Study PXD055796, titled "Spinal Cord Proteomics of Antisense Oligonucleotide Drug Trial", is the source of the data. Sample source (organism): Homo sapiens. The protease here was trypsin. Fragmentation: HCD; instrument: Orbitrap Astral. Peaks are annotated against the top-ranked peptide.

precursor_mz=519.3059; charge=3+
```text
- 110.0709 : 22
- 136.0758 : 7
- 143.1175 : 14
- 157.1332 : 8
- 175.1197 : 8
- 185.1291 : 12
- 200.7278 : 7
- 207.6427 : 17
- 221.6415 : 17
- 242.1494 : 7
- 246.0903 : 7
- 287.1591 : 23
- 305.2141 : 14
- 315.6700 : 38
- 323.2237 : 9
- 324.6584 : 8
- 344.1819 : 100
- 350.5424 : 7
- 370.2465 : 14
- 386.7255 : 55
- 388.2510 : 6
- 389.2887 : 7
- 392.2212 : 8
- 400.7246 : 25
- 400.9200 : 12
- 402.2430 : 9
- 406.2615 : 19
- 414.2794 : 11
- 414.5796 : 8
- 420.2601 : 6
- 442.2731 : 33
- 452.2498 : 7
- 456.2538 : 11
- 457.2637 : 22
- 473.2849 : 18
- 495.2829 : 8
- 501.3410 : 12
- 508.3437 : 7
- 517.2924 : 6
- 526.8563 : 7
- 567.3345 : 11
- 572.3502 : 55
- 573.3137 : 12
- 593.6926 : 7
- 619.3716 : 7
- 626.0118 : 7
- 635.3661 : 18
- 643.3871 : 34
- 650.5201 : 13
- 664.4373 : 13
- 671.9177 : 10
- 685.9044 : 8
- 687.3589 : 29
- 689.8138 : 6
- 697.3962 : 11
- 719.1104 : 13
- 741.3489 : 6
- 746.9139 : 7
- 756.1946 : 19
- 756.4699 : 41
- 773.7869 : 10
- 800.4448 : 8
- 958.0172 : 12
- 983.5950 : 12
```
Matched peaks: 175.1197 y1+, 402.2430 y3+, 473.2849 y4+, 572.3502 y5+, 643.3871 y6+, 756.4699 y7+, 983.5950 y10+, 442.2731 b1+, 221.6415 b1++, 573.3137 b2+, 287.1591 b2++, 315.6700 b3++, 687.3589 b4+, 344.1819 b4++, 800.4448 b5+, 400.7246 b5++, 457.2637 b6++, 456.2538 y4-NH3+, 414.2794 a1+, 157.1332 internal-LA-CO, 185.1291 internal-LA, 242.1494 internal-AVA, 246.0903 internal-MGG, 110.0709 imm. H, 305.2141 cleaved tag
Sequence: [+304.2071]-HMGGILAVANIR
ID confidence: 99%
Modifications: a TMTpro tag on the N-terminus
Chemical formula: C62[13C]7H119N19[15N]2O17S
Monoisotopic mass: 1554.8989 Da
Share of listed intensity explained: 57%
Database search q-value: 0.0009
Protein: Prolyl endopeptidase (PREP, P48147)
Location: 494-505
Measured neutral mass: 1554.896 Da